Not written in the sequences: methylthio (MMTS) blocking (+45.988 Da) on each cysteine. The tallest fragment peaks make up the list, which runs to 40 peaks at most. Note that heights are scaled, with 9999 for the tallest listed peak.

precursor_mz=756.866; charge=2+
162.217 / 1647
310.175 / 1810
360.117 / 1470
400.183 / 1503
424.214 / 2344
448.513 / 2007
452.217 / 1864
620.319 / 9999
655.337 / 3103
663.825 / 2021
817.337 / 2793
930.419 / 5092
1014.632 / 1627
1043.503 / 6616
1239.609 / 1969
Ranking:
1. EGSPVLLNCLMYK (confidence 0.99)
Chemical formula: C66H109N15O19S3 | Explained intensity: 66% | Bonds covered: 6 of 12 | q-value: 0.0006 | Protein's organism: Homo sapiens | Observed mass: 1511.717 Da | Order not shown by the fragments: E1-G2, P4-V5, N8-M11, Y12-K13
Peaks accounted for: y2 = 310.175; b5-H2O = 452.217; y10 2+ = 620.319; y11 2+ = 663.825; y6 = 817.337; y7 = 930.419; y8 = 1043.503

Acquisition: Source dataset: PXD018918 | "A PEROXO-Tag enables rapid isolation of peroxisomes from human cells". The sample was sourced from Homo sapiens. The study introduces a peroxisome-targeted 3XHA epitope tag (PEROXO-Tag) and an anti-HA immunoprecipitation workflow for rapid isolation of peroxisomes from HEK293T cells, characterised by proteomics. S-Trap digestion with trypsin; pooled whole-cell or IP peptides fractionated by basic reversed-phase HPLC; nano-LC on C18 with Q Exactive HF-X, top-20 data-dependent acquisition for spectral libraries. Sample details: strain: HEK293T; material: whole-cell lysate; extract: none (whole-cell digest); pool: Control-PEROXO and HA-PEROXO cells combined, high pH fractionated. The proteins were cleaved with trypsin. Instrument: Q Exactive HF-X.